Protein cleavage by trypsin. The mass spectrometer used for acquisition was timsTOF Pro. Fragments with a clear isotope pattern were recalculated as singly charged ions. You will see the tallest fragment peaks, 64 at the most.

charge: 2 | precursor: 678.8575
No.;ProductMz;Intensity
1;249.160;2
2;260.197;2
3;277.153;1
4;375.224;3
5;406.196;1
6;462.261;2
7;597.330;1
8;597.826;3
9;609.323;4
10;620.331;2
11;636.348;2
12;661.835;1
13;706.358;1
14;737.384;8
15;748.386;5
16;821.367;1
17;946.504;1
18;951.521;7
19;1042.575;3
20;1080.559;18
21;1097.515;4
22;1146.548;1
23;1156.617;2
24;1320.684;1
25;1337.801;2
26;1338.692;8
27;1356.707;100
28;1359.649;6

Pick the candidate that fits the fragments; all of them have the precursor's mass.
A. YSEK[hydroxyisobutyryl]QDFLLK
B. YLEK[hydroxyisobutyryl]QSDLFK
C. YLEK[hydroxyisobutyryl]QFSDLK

C.

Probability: 90%
Fragment matches:
  249.160 a2
  260.197 y2
  277.153 b2
  375.224 y3
  406.196 b3
  462.261 y4
  597.330 y9^2
  609.323 y5
  620.331 b4
  737.384 y6
  748.386 b5
  951.521 y7
  1080.559 y8
  1097.515 b8
  1356.707 precursor